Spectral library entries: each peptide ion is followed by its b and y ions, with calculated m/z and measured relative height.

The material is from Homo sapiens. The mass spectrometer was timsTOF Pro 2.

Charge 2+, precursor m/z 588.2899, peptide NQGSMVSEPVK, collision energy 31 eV
-----
	243.109; 43% = b2
	300.130; 38% = b3
	343.234; 92% = y3
	387.162; 35% = b4
	472.277; 20% = y4
	518.203; 45% = b5
	559.309; 63% = y5
	617.271; 9% = b6
	658.377; 89% = y6
	704.303; 36% = b7
	789.417; 45% = y7
	833.346; 9% = b8
	876.450; 53% = y8
	930.399; 9% = b9
	933.471; 100% = y9
-----

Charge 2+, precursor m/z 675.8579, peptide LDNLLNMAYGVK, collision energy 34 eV
-----
	229.118; 6% = b2
	303.203; 21% = y3
	343.161; 45% = b3
	456.245; 29% = b4
	466.266; 24% = y4
	537.303; 18% = y5
	569.329; 13% = b5
	668.344; 38% = y6
	683.372; 6% = b6
	782.387; 93% = y7
	814.413; 5% = b7
	885.450; 6% = b8
	895.471; 100% = y8
	1008.555; 22% = y9
	1048.513; 6% = b9
	1105.535; 4% = b10
	1122.598; 11% = y10
	1204.603; 1% = b11
	1237.625; 11% = y11
-----

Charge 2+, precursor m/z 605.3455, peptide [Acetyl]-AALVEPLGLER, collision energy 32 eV
-----
	298.176; 19% = b3
	397.245; 15% = b4
	417.246; 11% = y3
	474.267; 14% = y4
	526.287; 12% = b5
	587.351; 14% = y5
	684.404; 100% = y6
	813.446; 52% = y7
	912.515; 38% = y8
	1025.599; 26% = y9
-----

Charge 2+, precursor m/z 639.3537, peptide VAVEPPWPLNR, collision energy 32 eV
-----
	270.181; 31% = b3
	289.162; 16% = y2
	399.224; 18% = b4
	402.246; 8% = y3
	496.277; 20% = b5
	499.299; 26% = y4
	593.329; 17% = b6
	685.378; 18% = y5
	779.409; 20% = b7
	782.431; 36% = y6
	879.484; 100% = y7
	1008.526; 26% = y8
	1107.595; 15% = y9
-----

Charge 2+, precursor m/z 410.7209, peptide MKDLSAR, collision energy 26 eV
-----
	260.143; 3% = b2
	333.188; 16% = y3
	375.170; 13% = b3
	446.272; 42% = y4
	488.254; 6% = b4
	561.299; 100% = y5
	646.323; 17% = b6
	689.394; 51% = y6
-----

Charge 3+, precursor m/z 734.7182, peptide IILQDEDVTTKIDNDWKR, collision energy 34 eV
-----
	227.175; 11% = b2
	340.259; 7% = b3
	468.318; 11% = b4
	489.293; 9% = y3
	537.788; 9% = y8^2
	583.345; 5% = b5
	588.312; 7% = y9^2
	628.840; 8% = b11^2
	638.836; 8% = y10^2
	688.370; 12% = y11^2
	718.363; 6% = y5
	745.884; 8% = y12^2
	810.405; 9% = y13^2
	827.415; 5% = b7
	833.390; 9% = y6
	867.918; 26% = y14^2
	931.948; 24% = y15^2
	946.474; 10% = y7
	988.490; 100% = y16^2
	1045.032; 9% = y17^2
	1074.569; 6% = y8
	1175.617; 6% = y9
	1276.664; 4% = y10
	1375.733; 7% = y11
-----

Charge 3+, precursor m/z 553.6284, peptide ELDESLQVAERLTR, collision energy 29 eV
-----
	276.167; 15% = y2
	358.161; 15% = b3
	373.219; 26% = y6^2
	389.251; 21% = y3
	422.754; 28% = y7^2
	486.783; 36% = y8^2
	543.325; 39% = y9^2
	586.841; 47% = y10^2
	651.362; 41% = y11^2
	708.876; 100% = y12^2
	745.432; 16% = y6
	765.418; 28% = y13^2
	815.378; 4% = b7
-----

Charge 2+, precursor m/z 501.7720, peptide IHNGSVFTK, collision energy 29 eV
-----
	248.160; 11% = y2
	251.150; 18% = b2
	395.229; 27% = y3
	422.215; 14% = b4
	494.297; 11% = y4
	509.247; 12% = b5
	581.329; 5% = y5
	608.315; 25% = b6
	638.351; 11% = y6
	752.394; 100% = y7
	755.383; 12% = b7
	856.431; 10% = b8
	889.453; 11% = y8
-----